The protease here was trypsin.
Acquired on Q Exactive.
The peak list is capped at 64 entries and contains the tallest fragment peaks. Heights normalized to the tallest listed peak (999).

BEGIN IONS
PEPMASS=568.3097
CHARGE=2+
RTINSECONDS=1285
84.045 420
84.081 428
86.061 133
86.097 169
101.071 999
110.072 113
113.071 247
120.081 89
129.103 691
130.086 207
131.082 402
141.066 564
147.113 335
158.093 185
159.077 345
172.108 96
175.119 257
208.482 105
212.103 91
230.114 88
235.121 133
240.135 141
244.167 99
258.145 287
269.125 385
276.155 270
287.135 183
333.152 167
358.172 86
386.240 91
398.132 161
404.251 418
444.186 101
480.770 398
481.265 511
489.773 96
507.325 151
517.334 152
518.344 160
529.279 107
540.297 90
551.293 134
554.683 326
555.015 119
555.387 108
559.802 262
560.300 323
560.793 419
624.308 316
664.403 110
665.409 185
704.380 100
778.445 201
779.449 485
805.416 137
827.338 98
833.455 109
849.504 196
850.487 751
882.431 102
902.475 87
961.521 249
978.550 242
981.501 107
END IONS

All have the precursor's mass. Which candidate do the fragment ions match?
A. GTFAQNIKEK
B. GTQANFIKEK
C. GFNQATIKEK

B, that is, GTQANFIKEK.

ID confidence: 99%
Ions assigned:
- E-H2O immonium, 84.045
- K-NH3 immonium, 84.081
- L/I immonium, 86.097
- Q immonium, 101.071
- F immonium, 120.081
- y1-H2O, 129.103
- y1-NH3, 130.086
- a2, 131.082
- b2-H2O, 141.066
- y1, 147.113
- b2, 159.077
- y2-H2O, 258.145
- b3-H2O, 269.125
- y2, 276.155
- b3, 287.135
- b4, 358.172
- y3-H2O, 386.240
- y3, 404.251
- y4, 517.334
- y5, 664.403
- y6, 778.445